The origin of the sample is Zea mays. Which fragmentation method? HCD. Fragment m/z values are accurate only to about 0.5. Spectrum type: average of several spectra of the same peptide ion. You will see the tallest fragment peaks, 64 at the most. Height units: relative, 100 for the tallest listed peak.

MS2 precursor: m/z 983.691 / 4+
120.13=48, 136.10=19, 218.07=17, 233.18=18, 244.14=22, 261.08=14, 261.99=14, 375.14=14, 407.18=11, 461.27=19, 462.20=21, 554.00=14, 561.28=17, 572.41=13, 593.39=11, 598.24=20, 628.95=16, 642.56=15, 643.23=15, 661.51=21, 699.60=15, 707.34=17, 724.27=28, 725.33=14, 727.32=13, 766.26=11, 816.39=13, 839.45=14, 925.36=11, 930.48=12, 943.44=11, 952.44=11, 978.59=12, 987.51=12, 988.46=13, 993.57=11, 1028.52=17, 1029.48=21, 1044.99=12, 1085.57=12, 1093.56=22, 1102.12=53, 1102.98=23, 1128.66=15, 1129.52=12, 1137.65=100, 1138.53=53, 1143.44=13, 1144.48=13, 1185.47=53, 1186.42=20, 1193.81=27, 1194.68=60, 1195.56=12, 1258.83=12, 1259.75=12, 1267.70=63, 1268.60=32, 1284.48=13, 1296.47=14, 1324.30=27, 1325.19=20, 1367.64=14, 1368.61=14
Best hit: YENM(ox)GLSMQ(deam)DVLFLANDDNIGHFFDSTLEHGADAK (very low, 35%) / YENM(ox)GLSMQDVLFLAN(deam)DDNIGHFFDSTLEHGADAK (very low, 25%) / YEN(deam)M(ox)GLSMQDVLFLANDDNIGHFFDSTLEHGADAK (very low, 20%) / YENM(ox)GLSMQDVLFLANDDN(deam)IGHFFDSTLEHGADAK (very low, 10%)
Localization is not certain.
Fragment annotation (best match):
120.13 Imm-F
136.10 Imm-Y
218.07 y2
407.18 b3
461.27 y5
572.41 y11(2+)
598.24 y6
724.27 b6
725.33 b6+i
727.32 y7
816.39 y15(2+)
925.36 b8-17
987.51 y18(2+)
1028.52 y10
1044.99 y19(2+)
1085.57 b19-18(2+)
1102.12 y20(2+)
1128.66 y21-18(2+)
1137.65 y21(2+)
1143.44 y11
1267.70 y23(2+)
1324.30 y24(2+)